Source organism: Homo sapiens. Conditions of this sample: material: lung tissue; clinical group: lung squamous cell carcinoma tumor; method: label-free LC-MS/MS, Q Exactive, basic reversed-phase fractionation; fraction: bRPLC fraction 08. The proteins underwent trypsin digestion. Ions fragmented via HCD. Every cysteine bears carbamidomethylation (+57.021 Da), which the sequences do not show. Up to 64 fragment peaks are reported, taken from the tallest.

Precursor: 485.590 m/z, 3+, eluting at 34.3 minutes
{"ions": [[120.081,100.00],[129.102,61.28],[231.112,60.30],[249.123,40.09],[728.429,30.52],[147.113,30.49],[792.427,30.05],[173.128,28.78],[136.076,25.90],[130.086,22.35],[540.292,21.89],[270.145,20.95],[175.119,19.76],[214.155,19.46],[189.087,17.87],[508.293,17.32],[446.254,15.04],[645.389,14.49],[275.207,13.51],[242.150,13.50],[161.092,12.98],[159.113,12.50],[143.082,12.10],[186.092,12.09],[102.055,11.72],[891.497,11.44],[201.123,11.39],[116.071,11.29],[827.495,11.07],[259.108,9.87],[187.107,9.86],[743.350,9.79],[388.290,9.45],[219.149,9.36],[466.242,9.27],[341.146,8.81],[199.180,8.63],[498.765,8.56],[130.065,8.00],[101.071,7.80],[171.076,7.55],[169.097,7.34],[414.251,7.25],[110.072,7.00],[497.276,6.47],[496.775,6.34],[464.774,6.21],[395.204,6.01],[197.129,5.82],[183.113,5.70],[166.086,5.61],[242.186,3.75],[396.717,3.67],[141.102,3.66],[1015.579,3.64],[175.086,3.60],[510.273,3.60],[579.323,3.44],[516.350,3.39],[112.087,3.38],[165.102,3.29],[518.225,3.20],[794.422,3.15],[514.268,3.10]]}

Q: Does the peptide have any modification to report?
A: Yes, specifically oxidation on M7.

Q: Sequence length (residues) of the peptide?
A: A total of 12 residues.

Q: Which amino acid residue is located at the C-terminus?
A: Lysine (K).

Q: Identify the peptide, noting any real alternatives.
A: EFVSTVM[+15.9949]EQLKK (99%)

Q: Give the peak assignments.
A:
mz,ion
120.081,imm(F)
129.102,y1-H2O
249.123,a2
728.429,y6-CH4SO
147.113,y1
792.427,y6
130.086,y1-NH3
540.292,y9^2
508.293,y9-CH4SO^2
446.254,y7^2
645.389,y5
275.207,y2
102.055,a1
891.497,y7
827.495,y7-CH4SO
259.108,b2-H2O
388.290,y3
101.071,imm(Q)
414.251,y7-CH4SO^2
497.276,y8^2 isotope
496.775,y8^2
464.774,y8-CH4SO^2
396.717,y6^2
1015.579,y9-CH4SO
516.350,y4
518.225,int(M[+15.9949]EQL)